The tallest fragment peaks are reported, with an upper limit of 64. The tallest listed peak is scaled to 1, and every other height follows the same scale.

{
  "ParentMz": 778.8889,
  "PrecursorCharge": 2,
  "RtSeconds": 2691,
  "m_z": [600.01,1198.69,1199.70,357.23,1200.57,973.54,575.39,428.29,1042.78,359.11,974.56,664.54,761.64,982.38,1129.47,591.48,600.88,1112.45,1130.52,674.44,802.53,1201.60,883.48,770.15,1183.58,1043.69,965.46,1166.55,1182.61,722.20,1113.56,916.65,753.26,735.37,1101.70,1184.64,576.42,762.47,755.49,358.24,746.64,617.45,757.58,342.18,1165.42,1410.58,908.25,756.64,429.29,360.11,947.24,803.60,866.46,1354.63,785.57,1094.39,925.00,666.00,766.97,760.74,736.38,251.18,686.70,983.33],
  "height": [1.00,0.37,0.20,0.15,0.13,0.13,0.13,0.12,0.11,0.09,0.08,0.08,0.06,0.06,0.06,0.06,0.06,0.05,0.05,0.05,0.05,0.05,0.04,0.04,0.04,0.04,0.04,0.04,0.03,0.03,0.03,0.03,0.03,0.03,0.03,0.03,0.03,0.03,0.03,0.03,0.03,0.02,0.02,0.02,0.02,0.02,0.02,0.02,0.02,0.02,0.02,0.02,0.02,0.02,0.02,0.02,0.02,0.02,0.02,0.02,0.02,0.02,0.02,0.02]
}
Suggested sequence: NDEPQGNQVFAPIK
Probability: 95%
Competing matches: NDEPQGNQVFAPLK, probability 5%
Formula: C68H105N19O23; Error: +0.1 ppm; Cleavages seen: 11 of 13; Neutral mass: 1555.763 Da; Residues the ladder does not order: N1-D2, P12-I13
Assignments (first sequence): y(11) 2+ at 600.01, y(11) at 1198.69, y(11) 13C at 1199.70, y(3) at 357.23, b(11) at 1200.57, y(9) at 973.54, y(5) at 575.39, y(4) at 428.29, b(3) at 359.11, y(9) 13C at 974.56, y(12) 2+ at 664.54, b(9) at 982.38, b(10) at 1129.47, b(10)-NH3 at 1112.45, y(6) at 674.44, y(7) at 802.53, b(11) 13C at 1201.60, b(8) at 883.48, b(11)-NH3 at 1183.58, b(9)-NH3 at 965.46, b(11)-H2O at 1182.61, b(10)-NH3 13C at 1113.56, y(8) at 916.65, y(10) at 1101.70, b(11)-NH3 13C at 1184.64, y(5) 13C at 576.42, y(3) 13C at 358.24, b(3)-NH3 at 342.18, b(13) at 1410.58, y(4) 13C at 429.29, b(3) 13C at 360.11, y(7) 13C at 803.60, b(8)-NH3 at 866.46, b(9) 13C at 983.33

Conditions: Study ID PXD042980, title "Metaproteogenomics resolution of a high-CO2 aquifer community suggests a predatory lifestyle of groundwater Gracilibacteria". Metaproteogenomics of a high-CO2 cold-water geyser groundwater community enriched in Gracilibacteria, sampled over a 12-day time series. Groundwater was sequentially filtered onto 0.2-µm and 0.1-µm filters; metaproteomes were measured for a time series of 0.2-µm filters, pooled size fractions and a bulk 0.1-µm filter to infer Gracilibacteria lifestyle from expressed proteins. Experimental condition: organism: groundwater microbial community; material: filtered groundwater biomass; setting: high-CO2 cold-water geyser groundwater; extract: SDS protein extract, in-gel tryptic digest. Peptides were generated by digestion with trypsin. Fragment spectra were generated by CID and measured on LTQ Orbitrap Elite. The fragment scans are low resolution (about ±0.5 m/z).